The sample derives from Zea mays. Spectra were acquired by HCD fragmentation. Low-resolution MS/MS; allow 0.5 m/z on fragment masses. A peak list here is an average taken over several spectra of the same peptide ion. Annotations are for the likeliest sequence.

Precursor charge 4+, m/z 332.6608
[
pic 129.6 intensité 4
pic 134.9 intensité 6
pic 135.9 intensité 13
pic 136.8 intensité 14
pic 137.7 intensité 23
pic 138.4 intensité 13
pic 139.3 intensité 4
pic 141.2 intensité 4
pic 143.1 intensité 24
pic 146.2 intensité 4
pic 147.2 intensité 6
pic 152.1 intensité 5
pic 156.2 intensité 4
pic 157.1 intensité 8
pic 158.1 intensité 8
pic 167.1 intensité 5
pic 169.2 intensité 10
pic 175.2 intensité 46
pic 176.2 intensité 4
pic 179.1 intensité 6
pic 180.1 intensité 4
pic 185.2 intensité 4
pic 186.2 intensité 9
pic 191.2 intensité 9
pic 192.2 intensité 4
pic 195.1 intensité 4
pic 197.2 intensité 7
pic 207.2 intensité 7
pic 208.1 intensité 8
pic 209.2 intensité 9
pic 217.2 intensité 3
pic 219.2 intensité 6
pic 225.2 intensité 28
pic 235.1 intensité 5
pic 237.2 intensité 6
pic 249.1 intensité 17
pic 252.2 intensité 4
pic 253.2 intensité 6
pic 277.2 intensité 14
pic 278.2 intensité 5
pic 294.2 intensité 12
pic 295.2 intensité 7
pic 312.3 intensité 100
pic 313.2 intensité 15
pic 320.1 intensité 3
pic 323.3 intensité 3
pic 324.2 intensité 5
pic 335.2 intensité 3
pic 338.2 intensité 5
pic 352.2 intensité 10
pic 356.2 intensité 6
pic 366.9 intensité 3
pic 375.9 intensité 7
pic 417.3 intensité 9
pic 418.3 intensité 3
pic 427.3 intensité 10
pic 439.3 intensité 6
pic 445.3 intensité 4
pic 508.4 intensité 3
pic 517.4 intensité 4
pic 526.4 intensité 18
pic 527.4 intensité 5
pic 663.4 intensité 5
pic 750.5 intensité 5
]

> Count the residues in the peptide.
It has 11 residues.

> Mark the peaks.
y1-NH3: 158.1
y1: 175.2
a2: 249.1
b2: 277.2
y2-H2O: 294.2
y2: 312.3
y6++: 375.9
y3: 427.3
y4-H2O: 508.4
y4: 526.4
y4 isotope: 527.4
y5: 663.4
y6: 750.5

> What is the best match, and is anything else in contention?
FEGLMSHVDHR
Confidence: 99%

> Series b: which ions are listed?
b2.

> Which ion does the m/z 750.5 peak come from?
m/z 750.5: y6, the last 6 residues (SHVDHR), charge 1+.